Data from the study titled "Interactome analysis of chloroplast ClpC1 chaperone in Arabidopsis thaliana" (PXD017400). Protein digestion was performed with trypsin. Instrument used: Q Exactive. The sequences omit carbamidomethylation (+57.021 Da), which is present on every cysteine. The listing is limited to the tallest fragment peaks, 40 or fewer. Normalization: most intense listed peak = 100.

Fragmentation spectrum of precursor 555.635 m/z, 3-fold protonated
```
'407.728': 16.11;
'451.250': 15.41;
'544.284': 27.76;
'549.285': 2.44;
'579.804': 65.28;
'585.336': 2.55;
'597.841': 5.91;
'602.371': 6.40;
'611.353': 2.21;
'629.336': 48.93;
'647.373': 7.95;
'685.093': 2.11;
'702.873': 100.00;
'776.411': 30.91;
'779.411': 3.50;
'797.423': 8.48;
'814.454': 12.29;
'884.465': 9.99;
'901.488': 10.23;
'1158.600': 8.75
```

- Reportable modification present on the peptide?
  No.

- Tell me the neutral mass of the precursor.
  A neutral mass of 1663.883 Da follows from (m/z − 1.00728) × 3.

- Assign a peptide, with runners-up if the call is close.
  1) IFFVAWSPDTARVR	very strong, 99%

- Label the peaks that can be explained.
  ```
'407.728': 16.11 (y7^2);
'451.250': 15.41 (y8^2);
'544.284': 27.76 (y9^2);
'549.285': 2.44 (?);
'579.804': 65.28 (y10^2);
'585.336': 2.55 (y5-NH3);
'597.841': 5.91 (?);
'602.371': 6.40 (y5);
'611.353': 2.21 (?);
'629.336': 48.93 (y11^2);
'647.373': 7.95 (?);
'685.093': 2.11 (?);
'702.873': 100.00 (y12^2);
'776.411': 30.91 (y13^2);
'779.411': 3.50 (?);
'797.423': 8.48 (y7-NH3);
'814.454': 12.29 (y7);
'884.465': 9.99 (y8-NH3);
'901.488': 10.23 (y8);
'1158.600': 8.75 (y10)
```

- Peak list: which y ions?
  y5, y7, y8, y9, y10, y11, y12 and y13.

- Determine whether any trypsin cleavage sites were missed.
  1; cleavage was missed after R12.

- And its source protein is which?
  Actin-depolymerizing factor 3 (ADF3, Q9ZSK4), residues 85 to 98 (other genes whose proteins hold it: 1).